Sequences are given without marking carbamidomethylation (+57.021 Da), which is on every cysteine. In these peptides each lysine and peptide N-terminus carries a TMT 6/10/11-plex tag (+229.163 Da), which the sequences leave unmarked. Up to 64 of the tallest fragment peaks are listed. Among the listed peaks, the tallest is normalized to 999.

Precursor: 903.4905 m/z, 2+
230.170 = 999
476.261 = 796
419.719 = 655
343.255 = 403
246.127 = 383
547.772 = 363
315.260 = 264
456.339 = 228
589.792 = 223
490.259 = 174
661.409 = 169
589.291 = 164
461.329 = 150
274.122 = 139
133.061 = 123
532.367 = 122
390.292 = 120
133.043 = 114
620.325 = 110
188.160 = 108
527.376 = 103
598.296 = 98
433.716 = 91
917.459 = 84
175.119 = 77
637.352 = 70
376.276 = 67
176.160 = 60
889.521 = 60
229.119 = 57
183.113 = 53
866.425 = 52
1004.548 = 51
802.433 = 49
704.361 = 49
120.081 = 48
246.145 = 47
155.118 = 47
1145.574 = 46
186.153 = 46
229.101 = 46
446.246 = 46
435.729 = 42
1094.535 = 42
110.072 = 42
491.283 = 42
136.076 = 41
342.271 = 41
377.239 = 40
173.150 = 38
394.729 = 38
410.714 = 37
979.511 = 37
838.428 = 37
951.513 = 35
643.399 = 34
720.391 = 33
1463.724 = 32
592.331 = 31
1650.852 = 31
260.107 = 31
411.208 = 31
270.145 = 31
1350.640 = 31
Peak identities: no assignments
Call: unknown

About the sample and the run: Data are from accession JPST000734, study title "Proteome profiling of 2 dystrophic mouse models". Sample species: Mus musculus. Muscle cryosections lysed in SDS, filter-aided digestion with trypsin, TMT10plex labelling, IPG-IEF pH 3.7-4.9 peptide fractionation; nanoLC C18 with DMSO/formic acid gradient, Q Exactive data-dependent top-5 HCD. Recorded for this sample: strain: C57BL/6 background; material: tibialis anterior muscle; health: mixed: healthy and Duchenne muscular dystrophy models; time: 16 weeks of age; multiplexed genotypes: wild type, mdx, mdx52 (3 mice each); fraction: IEF fraction 34. For digestion, trypsin was used. The spectra come from Q Exactive, and fragmentation was by HCD.